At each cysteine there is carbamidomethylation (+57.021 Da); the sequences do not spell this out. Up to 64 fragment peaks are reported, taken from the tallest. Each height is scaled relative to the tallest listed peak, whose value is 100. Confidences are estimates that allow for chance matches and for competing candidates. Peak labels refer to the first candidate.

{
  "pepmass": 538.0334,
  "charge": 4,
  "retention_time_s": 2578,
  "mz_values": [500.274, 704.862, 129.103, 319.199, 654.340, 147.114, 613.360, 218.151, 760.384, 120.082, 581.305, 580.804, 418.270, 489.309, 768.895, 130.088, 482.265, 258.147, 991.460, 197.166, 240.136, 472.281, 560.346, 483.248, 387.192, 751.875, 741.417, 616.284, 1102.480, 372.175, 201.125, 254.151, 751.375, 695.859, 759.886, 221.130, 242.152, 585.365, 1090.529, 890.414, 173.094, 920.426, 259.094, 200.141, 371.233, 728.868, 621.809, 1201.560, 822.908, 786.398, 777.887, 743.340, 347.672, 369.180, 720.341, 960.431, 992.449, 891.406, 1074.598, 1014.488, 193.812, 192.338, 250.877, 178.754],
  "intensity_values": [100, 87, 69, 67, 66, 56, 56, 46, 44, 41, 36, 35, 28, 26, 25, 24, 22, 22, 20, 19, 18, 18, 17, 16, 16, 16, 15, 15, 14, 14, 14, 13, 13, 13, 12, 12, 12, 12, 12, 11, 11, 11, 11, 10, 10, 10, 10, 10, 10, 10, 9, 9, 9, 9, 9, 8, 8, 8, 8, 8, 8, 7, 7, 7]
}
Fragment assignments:
m/z 120.082: immonium F
m/z 129.103: y1-H2O
m/z 130.088: y1-NH3
m/z 147.114: y1
m/z 173.094: internal TA
m/z 200.141: y2-H2O
m/z 201.125: y2-NH3
m/z 218.151: y2
m/z 240.136: b2-H2O
m/z 242.152: internal LQ
m/z 258.147: b2
m/z 259.094: internal EE
m/z 319.199: y3
m/z 369.180: b3-H2O
m/z 387.192: b3
m/z 418.270: y4
m/z 472.281: y5-NH3
m/z 482.265: b4-H2O
m/z 483.248: b4-NH3
m/z 489.309: y5
m/z 500.274: b4
m/z 560.346: y6
m/z 580.804: y11++
m/z 581.305: y11++ isotope
m/z 585.365: a5
m/z 613.360: b5
m/z 654.340: y12++
m/z 695.859: y13-H2O++
m/z 704.862: y13++
m/z 741.417: b6
m/z 759.886: y14-H2O++
m/z 760.384: y14-NH3++
m/z 768.895: y14++
m/z 786.398: y8-H2O
Best hit: KEELLQTFAREDEAAVTAK (confidence 99%)
Mods: none; Chemical formula: C93H153N25O33; Share of listed intensity explained: 76%; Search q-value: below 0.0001; Observed mass: 2148.104 Da; Residues whose order the peaks leave open: K1-E2, A9-E13

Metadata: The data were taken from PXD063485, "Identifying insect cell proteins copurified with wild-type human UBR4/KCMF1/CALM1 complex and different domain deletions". organism=Trichoplusia ni. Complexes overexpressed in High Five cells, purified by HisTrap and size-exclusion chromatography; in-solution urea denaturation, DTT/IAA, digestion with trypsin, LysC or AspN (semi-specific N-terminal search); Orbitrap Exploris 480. Recorded for this sample: strain: High Five cells; material: purified recombinant human UBR4/KCMF1/CALM1 complex with copurified insect proteins; extract: HisTrap affinity and size-exclusion purification. Cleavage enzyme: trypsin. Setup: Orbitrap Exploris 480, HCD.